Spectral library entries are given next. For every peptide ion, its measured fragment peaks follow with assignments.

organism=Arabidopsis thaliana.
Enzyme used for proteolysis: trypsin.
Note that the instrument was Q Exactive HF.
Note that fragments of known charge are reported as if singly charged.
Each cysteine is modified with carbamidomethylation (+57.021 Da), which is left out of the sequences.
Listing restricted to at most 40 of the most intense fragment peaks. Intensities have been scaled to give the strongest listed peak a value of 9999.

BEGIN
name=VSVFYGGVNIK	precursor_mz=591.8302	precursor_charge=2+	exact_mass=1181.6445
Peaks
86.097=4023 "Imm-L/I"
120.081=2995 "Imm-F"
129.102=1204 "y1-H2O+"
130.086=500 "y1-NH3+"
136.076=1636 "Imm-Y"
147.113=1272 "y1+"
148.076=461
159.113=3115 "a2+"
169.097=1401 "b2-H2O+"
171.113=445
175.119=785
185.165=497
187.107=4570 "b2+"
213.086=1345
219.149=2420 "internal VF-CO"
223.144=467
233.165=482
247.144=1428 "internal VF"
260.198=671 "y2+"
268.165=7143 "b3-H2O+"
283.144=1242 "internal FY-CO"
286.176=1753 "b3+"
311.139=572 "internal FY"
334.176=817 "internal SVF"
374.240=1883 "y3+"
405.251=643
441.243=510
450.746=1098
530.331=902 "y5+"
587.352=7070 "y6+"
589.309=573
617.364=570
718.348=670
750.413=9999 "y7+"
897.483=9506 "y8+"
900.486=782
912.351=1203
996.547=2208 "y9+"
1068.440=1027
1083.580=2345 "y10+"
END
How sure: 99%